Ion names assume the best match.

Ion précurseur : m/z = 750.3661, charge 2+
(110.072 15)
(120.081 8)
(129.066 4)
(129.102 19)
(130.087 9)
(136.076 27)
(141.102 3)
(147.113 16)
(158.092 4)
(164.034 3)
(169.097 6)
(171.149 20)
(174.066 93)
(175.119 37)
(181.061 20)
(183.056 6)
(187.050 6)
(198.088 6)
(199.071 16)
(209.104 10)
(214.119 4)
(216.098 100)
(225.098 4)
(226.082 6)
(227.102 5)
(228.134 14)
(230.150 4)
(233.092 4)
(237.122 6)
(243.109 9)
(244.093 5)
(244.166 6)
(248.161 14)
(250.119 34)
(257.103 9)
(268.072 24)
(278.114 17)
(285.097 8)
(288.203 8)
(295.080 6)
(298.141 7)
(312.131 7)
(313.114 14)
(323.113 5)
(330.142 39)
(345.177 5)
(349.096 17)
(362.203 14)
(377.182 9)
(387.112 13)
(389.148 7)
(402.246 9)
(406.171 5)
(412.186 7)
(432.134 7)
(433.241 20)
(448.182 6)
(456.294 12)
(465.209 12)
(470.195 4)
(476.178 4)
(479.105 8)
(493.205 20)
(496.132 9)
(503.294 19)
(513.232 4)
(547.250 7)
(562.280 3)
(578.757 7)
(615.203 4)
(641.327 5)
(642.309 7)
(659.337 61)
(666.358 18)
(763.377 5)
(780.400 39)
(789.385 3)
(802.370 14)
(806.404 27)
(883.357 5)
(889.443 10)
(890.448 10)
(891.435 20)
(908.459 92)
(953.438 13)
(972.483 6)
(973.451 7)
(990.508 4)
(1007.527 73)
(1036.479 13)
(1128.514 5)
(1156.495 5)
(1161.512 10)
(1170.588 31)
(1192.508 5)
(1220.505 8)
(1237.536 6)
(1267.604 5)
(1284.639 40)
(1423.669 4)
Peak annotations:
b2	216.10
y7	908.46
y8	1007.53
y10	1284.64
b3	330.14
y6	780.40
y1	175.12
int(NY-CO)	250.12
y9	1170.59
immonium Y	136.08
y7-NH3	891.44
b4	493.21
y4	503.29
y5	666.36
int(NY)	278.11
b2-NH3	199.07
b3-NH3	313.11
int(VQ)	228.13
a4	465.21
y7-H2O	890.45
int(NYV)	377.18
y3	402.25
int(QN)	243.11
y2	288.20
b3-H2O	312.13
b2-H2O	198.09
y10-NH3	1267.60
y6-NH3	763.38
int(QNY)	406.17
b4-NH3	476.18
y8-NH3	990.51
y1-NH3	158.09
Putative peptide: SQNYVQNYTNIR (0.99)
Mass error: +0.8 ppm | Intensity explained: 51% | Bonds covered: 10 of 11

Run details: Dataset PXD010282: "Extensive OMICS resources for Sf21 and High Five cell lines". The study's record names Spodoptera frugiperda and Trichoplusia ni. Experimental condition: strain: Sf21; material: cells; extract: tryptic peptides, high pH reversed-phase prefractionated; method: MaxQuant Andromeda peak list, HCD FTMS. The proteins underwent trypsin digestion. Fragment peaks have been charge-reduced to 1+ wherever their charge could be determined.